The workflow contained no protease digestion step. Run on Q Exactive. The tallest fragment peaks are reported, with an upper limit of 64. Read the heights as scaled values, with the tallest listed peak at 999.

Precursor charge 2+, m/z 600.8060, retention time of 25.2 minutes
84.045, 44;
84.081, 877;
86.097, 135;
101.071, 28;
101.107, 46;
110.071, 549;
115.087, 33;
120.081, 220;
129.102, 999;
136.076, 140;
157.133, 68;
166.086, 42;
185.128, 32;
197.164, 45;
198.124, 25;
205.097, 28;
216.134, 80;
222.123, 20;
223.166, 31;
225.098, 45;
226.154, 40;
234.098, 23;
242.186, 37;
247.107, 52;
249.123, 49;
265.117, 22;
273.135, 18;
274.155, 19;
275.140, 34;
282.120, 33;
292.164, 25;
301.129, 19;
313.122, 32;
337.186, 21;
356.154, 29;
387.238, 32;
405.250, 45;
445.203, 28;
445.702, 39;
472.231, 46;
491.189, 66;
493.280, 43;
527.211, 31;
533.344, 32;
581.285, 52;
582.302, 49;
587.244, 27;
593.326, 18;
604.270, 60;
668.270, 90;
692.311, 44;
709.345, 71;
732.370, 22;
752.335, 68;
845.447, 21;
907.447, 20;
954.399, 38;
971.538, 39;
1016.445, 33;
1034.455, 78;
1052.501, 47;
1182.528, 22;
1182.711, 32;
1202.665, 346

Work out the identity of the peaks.
y1 +F: 166.086
y2 +M[Oxidation]: 313.122
y6: 668.270
b2 +KY: 292.164
b3 +L: 405.250
b4 +K: 533.344
y2-CH4SO: 249.123
y6-CH4SO: 604.270
y7-CH4SO: 732.370
y8-CH4SO: 845.447
b2-H2O: 274.155
b2-NH3: 275.140
b3-H2O: 387.238
a1: 101.107
imm(K-NH3): 84.081
imm(L/I): 86.097
imm(F): 120.081
imm(Y): 136.076

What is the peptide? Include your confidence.
1. KYLKPSGNM[Oxidation]F - 99%

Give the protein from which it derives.
Histone-arginine methyltransferase CARM1 (CARM1, Q86X55), residues 277 to 286.

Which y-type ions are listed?
y1, y2 and y6.